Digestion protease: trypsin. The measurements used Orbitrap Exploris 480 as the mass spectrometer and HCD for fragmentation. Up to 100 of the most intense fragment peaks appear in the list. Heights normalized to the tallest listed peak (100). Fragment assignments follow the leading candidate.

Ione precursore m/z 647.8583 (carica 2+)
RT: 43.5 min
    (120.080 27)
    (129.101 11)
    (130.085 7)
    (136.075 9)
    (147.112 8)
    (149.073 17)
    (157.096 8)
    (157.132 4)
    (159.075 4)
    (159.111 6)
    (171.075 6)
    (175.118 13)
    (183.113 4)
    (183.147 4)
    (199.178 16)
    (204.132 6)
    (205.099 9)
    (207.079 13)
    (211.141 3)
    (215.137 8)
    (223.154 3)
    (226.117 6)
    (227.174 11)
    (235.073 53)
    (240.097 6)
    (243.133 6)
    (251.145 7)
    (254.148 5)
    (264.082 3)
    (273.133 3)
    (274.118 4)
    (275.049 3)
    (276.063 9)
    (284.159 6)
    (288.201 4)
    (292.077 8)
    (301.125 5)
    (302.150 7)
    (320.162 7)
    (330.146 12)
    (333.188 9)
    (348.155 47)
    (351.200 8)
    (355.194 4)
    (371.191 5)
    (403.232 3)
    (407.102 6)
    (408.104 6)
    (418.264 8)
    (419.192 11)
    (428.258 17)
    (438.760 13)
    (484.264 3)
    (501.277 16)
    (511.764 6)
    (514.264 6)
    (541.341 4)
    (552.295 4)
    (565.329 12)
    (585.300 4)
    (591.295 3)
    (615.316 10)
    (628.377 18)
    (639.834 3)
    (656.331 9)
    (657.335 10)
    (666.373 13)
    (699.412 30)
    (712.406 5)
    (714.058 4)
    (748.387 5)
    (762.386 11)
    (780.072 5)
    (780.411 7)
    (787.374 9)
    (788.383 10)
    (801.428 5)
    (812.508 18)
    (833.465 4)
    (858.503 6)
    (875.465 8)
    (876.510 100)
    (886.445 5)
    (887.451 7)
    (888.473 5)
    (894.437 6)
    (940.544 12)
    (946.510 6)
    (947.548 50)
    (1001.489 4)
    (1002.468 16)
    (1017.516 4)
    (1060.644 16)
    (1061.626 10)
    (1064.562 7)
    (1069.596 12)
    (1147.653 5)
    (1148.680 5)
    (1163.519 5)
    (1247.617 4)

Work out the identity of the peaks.
147.112 y1 +K, 418.264 y4 +GTL, 565.329 y5 +F, 666.373 y6 +T, 876.510 y8 +PL, 438.760 y8++, 947.548 y9 +A, 1147.653 y11 +SL, 235.073 b2 +M(ox)S, 348.155 b3 +L, 419.192 b4 +A, 129.101 y1-H2O, 130.085 y1-NH3, 858.503 y8-H2O, 171.075 b2-CH4SO, 284.159 b3-CH4SO, 330.146 b3-H2O, 355.194 b4-CH4SO, 207.079 a2, 320.162 a3, 159.075 internal GT, 183.147 internal PL-CO, 211.141 internal PL, 215.137 internal LT, 120.080 immonium F

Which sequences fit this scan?
M(ox)SLAPLTFGTLK
How sure: confident, 99%

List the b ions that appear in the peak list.
b2, b3 and b4.

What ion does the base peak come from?
Ion: y8. m/z: 876.510. Corresponds to the last 8 residues (PLTFGTLK), charge 1+.

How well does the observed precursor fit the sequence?
Taking 647.8574 as the calculated m/z, the error equals +1.4 ppm.

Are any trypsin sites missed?
No missed sites.